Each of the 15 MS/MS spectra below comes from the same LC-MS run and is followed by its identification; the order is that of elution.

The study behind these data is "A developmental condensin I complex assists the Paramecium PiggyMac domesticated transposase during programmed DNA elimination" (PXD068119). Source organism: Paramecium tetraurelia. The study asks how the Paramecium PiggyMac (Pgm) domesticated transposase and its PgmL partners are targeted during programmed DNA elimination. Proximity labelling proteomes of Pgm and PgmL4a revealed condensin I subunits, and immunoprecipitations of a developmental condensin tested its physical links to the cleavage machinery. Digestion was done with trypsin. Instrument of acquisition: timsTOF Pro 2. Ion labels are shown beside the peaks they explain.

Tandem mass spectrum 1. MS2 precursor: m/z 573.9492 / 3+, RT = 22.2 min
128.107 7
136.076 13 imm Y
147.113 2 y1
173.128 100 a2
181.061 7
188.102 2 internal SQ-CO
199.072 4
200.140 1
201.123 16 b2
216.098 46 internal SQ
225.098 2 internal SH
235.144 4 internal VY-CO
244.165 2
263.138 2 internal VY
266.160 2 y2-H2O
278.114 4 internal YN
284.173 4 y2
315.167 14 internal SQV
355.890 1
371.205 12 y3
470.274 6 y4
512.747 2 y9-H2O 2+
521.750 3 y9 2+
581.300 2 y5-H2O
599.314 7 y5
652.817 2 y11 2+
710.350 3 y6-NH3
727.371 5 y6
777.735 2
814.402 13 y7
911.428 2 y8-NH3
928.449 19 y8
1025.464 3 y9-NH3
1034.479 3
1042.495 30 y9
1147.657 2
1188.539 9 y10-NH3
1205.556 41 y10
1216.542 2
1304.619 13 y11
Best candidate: SISQVYNNSQEVSHK - 0.99
Modifications: none | Error: +2.0 ppm | Explained intensity: 92% | Cleavages seen: 12 of 14 | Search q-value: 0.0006 | From protein: PiggyBac transposable element-derived protein domain-containing protein (GSPATT00012475001, A0D1N4) | Residues: 1037-1051 | Protein's organism: Paramecium tetraurelia

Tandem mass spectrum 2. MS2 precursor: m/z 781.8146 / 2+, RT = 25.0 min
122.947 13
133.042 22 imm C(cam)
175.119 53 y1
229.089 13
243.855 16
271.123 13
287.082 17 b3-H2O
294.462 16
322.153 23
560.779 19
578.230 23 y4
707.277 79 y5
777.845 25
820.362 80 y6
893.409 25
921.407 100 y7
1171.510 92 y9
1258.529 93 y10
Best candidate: GSC(+57.02)SSYTIEDQC(+57.02)R - 0.99
Modifications: carbamidomethylation on C3 and carbamidomethylation on C12 | Error: +0.6 ppm | Explained intensity: 77% | Cleavages seen: 7 of 12 | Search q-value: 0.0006

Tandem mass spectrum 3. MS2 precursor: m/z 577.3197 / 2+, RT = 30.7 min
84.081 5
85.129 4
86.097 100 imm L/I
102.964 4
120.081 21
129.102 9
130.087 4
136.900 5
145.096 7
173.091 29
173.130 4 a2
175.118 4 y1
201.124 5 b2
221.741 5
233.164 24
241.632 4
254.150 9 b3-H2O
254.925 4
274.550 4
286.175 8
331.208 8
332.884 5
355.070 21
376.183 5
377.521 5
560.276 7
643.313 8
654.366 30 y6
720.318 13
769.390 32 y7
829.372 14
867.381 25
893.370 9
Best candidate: ISALDAGHLTR - 0.90
Modifications: none | Error: -0.2 ppm | Explained intensity: 42% | Cleavages seen: 4 of 10 | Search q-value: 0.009

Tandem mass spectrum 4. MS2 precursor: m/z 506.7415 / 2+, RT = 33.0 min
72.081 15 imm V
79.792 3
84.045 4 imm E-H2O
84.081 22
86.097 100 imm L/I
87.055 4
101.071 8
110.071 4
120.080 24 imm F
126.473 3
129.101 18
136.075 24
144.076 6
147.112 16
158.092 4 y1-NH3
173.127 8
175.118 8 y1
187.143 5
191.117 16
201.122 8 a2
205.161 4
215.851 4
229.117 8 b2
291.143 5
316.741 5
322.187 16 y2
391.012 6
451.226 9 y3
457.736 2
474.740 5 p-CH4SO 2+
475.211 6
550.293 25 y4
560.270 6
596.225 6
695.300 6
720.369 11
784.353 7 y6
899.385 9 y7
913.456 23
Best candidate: IDSM(+15.99)VEFR - 0.99
Modifications: oxidation on M4 | Error: -1.1 ppm | Explained intensity: 52% | Cleavages seen: 6 of 7 | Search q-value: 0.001

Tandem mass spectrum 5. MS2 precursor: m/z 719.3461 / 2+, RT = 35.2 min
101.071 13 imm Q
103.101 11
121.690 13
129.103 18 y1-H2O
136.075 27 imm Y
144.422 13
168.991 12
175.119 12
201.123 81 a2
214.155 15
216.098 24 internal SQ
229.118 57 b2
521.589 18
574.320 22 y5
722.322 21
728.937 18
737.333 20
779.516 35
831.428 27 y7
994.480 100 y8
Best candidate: DLSQYQEQEVAK - 0.90
Modifications: none | Error: -0.5 ppm | Explained intensity: 66% | Cleavages seen: 4 of 11 | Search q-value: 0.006 | From protein: Uncharacterized protein (GSPATT00018325001, A0DM40) | Residues: 300-311 | Protein's organism: Paramecium tetraurelia

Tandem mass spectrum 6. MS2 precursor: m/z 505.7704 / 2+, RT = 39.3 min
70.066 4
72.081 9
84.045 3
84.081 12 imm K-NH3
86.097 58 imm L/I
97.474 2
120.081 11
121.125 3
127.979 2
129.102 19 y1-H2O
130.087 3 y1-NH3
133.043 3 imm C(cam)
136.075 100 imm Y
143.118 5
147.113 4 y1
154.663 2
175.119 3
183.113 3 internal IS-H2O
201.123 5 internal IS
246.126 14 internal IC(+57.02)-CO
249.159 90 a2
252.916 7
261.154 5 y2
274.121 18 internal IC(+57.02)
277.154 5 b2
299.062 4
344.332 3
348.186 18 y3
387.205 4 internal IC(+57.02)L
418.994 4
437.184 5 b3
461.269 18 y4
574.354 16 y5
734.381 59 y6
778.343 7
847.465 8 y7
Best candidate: YIC(+57.02)LISNK - 0.99
Modifications: carbamidomethylation on C3 | Error: -0.4 ppm | Explained intensity: 87% | Cleavages seen: 7 of 7 | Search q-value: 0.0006 | From protein: PiggyBac transposable element-derived protein domain-containing protein (GSPATT00012475001, A0D1N4) | Residues: 527-534 | Protein's organism: Paramecium tetraurelia

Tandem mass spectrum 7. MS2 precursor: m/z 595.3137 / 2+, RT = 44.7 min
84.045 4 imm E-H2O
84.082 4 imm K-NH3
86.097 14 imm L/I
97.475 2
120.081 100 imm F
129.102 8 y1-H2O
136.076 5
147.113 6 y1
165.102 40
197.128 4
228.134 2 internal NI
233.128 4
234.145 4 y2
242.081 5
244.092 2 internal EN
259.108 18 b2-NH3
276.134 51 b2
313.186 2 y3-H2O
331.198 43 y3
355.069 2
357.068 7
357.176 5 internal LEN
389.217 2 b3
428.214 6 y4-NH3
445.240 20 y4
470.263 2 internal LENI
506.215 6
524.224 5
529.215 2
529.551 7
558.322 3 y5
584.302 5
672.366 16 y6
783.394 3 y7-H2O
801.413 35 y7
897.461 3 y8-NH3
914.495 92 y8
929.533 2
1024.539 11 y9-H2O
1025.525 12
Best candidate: FQLENINPSK - 0.99
Modifications: none | Error: -0.9 ppm | Explained intensity: 81% | Cleavages seen: 8 of 9 | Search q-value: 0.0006

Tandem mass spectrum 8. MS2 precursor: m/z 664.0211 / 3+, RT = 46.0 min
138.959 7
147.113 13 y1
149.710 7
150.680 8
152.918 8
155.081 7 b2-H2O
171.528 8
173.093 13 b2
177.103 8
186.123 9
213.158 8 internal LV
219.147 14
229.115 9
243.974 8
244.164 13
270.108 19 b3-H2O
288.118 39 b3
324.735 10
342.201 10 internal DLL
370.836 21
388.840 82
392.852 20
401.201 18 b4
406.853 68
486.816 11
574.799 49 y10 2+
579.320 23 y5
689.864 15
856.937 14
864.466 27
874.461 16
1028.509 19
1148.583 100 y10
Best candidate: ATDLLVSAAPSQEKPSFTK - 0.90
Modifications: none | Error: -0.2 ppm | Explained intensity: 43% | Cleavages seen: 6 of 18 | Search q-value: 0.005 | From protein: Uncharacterized protein (GSPATT00004234001, A0BC73) | Residues: 711-729 | Protein's organism: Paramecium tetraurelia

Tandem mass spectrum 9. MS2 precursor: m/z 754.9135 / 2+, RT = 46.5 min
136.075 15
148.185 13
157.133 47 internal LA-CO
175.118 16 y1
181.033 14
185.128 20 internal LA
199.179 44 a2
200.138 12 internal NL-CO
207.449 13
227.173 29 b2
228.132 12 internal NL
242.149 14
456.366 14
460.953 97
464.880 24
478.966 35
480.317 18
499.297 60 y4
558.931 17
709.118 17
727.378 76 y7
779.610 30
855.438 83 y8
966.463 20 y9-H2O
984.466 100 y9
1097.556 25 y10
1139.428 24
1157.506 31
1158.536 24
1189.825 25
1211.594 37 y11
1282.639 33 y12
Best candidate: ILANLEQGGNPINR - 0.99
Modifications: none | Error: +1.2 ppm | Explained intensity: 59% | Cleavages seen: 8 of 13 | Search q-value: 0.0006 | From protein: NADP-dependent oxidoreductase domain-containing protein (GSPATT00021414001, A0DXM3) | Residues: 82-95 | Protein's organism: Paramecium tetraurelia

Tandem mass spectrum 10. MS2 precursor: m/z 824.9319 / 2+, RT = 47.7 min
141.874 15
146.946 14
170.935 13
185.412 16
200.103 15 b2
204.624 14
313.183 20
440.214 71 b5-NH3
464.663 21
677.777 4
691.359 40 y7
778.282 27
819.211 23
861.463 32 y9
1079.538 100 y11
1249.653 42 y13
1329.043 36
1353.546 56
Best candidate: QASIGIAM(+15.99)GISGTEVAK - 0.90
Modifications: oxidation on M8 | Error: -0.6 ppm | Explained intensity: 54% | Cleavages seen: 5 of 16 | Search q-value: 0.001

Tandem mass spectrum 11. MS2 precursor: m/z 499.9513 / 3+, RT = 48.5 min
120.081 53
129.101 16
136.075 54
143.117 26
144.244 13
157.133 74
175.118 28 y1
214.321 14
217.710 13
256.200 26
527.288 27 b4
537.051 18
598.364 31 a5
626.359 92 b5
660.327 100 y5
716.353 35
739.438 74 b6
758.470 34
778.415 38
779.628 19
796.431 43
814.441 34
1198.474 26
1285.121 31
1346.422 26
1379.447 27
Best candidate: RQELVLVNELER - 0.90
Modifications: none | Error: +0.7 ppm | Explained intensity: 36% | Cleavages seen: 5 of 11 | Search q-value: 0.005

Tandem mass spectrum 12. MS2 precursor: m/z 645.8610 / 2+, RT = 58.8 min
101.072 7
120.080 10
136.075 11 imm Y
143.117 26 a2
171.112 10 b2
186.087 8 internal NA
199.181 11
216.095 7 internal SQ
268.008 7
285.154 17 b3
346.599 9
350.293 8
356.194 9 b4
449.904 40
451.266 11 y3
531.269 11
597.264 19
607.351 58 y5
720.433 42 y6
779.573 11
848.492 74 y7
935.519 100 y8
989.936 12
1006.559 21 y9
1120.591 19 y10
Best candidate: GLNASQIGVYLR - 0.99
Modifications: none | Error: -1.3 ppm | Explained intensity: 74% | Cleavages seen: 7 of 11 | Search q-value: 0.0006 | From protein: Chromosome undetermined scaffold_33, whole genome shotgun sequence (GSPATT00012078001, A0D0F9) | Residues: 46-57 | Protein's organism: Paramecium tetraurelia

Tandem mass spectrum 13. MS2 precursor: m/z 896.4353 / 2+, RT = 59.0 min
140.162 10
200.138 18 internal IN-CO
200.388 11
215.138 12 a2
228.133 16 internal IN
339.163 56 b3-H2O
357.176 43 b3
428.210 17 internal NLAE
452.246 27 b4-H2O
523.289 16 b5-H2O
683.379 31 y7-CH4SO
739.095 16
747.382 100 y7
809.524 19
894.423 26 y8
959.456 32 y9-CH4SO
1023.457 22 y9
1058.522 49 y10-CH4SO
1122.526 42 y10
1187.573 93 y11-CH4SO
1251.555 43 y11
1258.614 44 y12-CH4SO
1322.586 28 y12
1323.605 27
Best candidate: EINLAEVEM(+15.99)PGLM(+15.99)SAR - 0.90
Modifications: oxidation on M9 and oxidation on M13 | Error: +1.0 ppm | Explained intensity: 90% | Cleavages seen: 7 of 15 | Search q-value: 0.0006 | From protein: Adenosylhomocysteinase (GSPATT00004317001, A0BCF6) | Residues: 20-35 | Protein's organism: Paramecium tetraurelia

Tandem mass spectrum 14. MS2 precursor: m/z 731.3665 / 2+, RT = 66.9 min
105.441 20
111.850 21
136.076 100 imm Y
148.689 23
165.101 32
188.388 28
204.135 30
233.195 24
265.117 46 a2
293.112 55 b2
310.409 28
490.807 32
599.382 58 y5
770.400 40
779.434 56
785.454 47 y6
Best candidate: YESPEAWPELIK - 0.90
Modifications: none | Error: -0.2 ppm | Explained intensity: 48% | Cleavages seen: 3 of 11 | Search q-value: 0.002

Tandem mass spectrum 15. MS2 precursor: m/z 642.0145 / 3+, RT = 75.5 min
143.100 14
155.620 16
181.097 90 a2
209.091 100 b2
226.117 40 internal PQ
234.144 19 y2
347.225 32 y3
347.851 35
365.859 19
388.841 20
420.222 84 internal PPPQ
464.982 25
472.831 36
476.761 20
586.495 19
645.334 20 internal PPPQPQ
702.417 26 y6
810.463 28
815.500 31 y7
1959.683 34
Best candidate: (-17.03)-QPPPPQPQQQIQNILSK - 0.90
Modifications: cyclisation to pyroglutamate on the N-terminus | Error: +0.1 ppm | Explained intensity: 62% | Cleavages seen: 5 of 16 | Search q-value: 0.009 | From protein: PiggyBac transposable element-derived protein domain-containing protein (GSPATT00012475001, A0D1N4) | Residues: 244-260 | Protein's organism: Paramecium tetraurelia